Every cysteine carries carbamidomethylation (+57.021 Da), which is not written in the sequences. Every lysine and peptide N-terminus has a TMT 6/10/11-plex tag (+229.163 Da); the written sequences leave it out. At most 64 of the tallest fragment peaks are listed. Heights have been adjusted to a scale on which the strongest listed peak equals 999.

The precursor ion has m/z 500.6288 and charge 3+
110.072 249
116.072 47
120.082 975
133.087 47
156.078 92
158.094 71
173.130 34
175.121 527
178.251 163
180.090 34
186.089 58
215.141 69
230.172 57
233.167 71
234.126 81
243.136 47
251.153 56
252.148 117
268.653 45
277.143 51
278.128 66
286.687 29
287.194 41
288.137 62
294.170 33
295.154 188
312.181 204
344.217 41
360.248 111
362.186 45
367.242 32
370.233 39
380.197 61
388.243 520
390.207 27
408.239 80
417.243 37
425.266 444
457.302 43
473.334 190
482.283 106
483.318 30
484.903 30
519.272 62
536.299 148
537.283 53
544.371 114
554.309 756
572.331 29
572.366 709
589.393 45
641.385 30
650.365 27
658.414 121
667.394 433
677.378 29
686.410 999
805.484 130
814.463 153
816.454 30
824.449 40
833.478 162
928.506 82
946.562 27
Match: GTLANFLEIHR
Assignment confidence: 99%
Modified residues: only the fixed ones | Calculated monoisotopic mass: 1498.8459 Da | Precursor error: +12.4 ppm | Intensity explained: 85% | Bond coverage: 9 of 10 | Protein: Radical SAM domain protein (Dhaf_1782, B8FQD8) | Residues: 14-24 | Observed mass: 1498.865 Da
Peaks accounted for: 175.12 (y(1)) | 312.18 (y(2)) | 425.27 (y(3)) | 554.31 (y(4)) | 667.39 (y(5)) | 814.46 (y(6)) | 928.51 (y(7)) | 287.19 (b(1)) | 388.24 (b(2)) | 572.37 (b(4)) | 686.41 (b(5)) | 833.48 (b(6)) | 946.56 (b(7)) | 158.09 (y(1)-NH3) | 294.17 (y(2)-H2O) | 295.15 (y(2)-NH3) | 408.24 (y(3)-NH3) | 536.30 (y(4)-H2O) | 537.28 (y(4)-NH3) | 268.65 (y(4)-H2O^2) | 650.37 (y(5)-NH3) | 370.23 (b(2)-H2O) | 483.32 (b(3)-H2O) | 816.45 (b(6)-NH3) | 360.25 (a(2)) | 473.33 (a(3)) | 544.37 (a(4)) | 658.41 (a(5)) | 805.48 (a(6)) | 186.09 (int(AN)) | 215.14 (int(TL)) | 243.14 (int(LE)) | 251.15 (int(IH)) | 362.19 (int(EIH-H2O)) | 380.20 (int(EIH)) | 390.21 (int(FLE)) | 110.07 (H immonium) | 120.08 (F immonium) | 230.17 (tag ion)

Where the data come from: Material from Desulfitobacterium hafniense DCB-2 was analysed. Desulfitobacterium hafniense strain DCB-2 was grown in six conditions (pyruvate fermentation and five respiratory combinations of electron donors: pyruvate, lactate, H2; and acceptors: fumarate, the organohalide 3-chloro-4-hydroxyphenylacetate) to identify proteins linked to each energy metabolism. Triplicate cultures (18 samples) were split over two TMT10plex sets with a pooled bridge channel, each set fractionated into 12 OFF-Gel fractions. Conditions of this sample: strain: DCB-2; material: cells; extract: OFF-Gel peptide fraction; fraction: 10. Digestion enzyme: trypsin. Acquired on Orbitrap Fusion Lumos with HCD.